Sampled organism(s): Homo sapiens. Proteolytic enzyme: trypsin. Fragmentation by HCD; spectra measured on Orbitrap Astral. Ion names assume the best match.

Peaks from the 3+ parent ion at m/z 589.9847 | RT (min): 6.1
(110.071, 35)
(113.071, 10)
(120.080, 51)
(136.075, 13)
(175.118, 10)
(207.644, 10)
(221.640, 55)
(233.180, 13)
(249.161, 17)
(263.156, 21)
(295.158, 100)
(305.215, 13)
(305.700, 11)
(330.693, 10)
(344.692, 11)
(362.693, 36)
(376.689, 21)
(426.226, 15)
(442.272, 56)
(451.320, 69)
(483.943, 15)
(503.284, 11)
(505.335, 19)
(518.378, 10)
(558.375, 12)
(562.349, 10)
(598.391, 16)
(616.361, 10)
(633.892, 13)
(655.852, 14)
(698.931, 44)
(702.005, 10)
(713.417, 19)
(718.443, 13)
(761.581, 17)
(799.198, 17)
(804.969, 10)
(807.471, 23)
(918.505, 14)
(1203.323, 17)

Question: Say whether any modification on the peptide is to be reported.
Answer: Yes - a TMTpro tag on the N-terminus, oxidation on M2 and a TMTpro tag on K9.

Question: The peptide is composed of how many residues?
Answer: The peptide is 9 residues long.

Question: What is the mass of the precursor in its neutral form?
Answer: In daltons, 1766.932, from (m/z − 1.00728) × 3.

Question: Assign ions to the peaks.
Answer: y1 (451.320), y2 (598.391), y3 (713.417), b1 (442.272), b1²⁺ (221.640), b2²⁺ (295.158), b3²⁺ (376.689), b4²⁺ (426.226), imm. H (110.071), imm. F (120.080), imm. Y (136.075), tag ion (305.215)

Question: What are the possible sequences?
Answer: [TMTpro]-HM[Oxidation]YVFGDFK[TMTpro], probability 99%

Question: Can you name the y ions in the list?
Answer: y1, y2 and y3.

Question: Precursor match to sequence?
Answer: Calculated m/z: 589.9843; error: +0.7 ppm.

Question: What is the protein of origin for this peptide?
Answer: Endoplasmic reticulum resident protein 44 (ERP44, Q9BS26), residues 328 to 336.

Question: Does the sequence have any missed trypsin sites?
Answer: None were missed.